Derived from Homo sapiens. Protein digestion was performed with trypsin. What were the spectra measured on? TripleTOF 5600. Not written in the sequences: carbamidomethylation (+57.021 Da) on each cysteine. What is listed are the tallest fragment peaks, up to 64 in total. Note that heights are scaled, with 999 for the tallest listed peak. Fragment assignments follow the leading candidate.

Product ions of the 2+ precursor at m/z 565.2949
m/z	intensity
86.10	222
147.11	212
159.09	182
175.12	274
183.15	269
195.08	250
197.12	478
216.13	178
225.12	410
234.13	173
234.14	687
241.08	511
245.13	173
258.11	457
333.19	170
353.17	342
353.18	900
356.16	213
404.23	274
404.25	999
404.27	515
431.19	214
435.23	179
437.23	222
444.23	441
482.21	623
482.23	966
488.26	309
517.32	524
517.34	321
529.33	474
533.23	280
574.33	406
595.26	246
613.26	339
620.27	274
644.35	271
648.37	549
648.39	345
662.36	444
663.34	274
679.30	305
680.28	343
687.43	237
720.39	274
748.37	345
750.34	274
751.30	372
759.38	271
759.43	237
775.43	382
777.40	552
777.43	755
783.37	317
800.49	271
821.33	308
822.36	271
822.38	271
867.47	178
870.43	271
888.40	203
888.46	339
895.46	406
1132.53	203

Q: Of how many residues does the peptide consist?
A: 10 residues in total.

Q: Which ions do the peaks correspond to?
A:
mz,ion
147.11,y1 +K
234.14,y2 +S
404.25,y4 +GL
517.34,y5 +L
648.37,y6 +M
777.43,y7 +E
225.12,b2 +(pyro)-QL
353.18,b3 +Q
482.23,b4 +E
613.26,b5 +M
783.37,b7 +LG
216.13,y2-H2O
888.46,y8-NH3
444.23,y8-H2O++
595.26,b5-H2O
431.19,internal EMLG
86.10,immonium L/I

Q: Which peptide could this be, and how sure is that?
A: (pyro)-QLQEMLGLSK
Chance of being right: 99%

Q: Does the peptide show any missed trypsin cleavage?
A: None.

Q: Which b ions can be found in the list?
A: b2, b3, b4, b5 and b7.

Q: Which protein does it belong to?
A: Protein transport protein Sec23A (SEC23A, Q15436), residues 199 to 208.

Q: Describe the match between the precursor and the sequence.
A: We calculate m/z 565.2997, so the error is -8.5 ppm.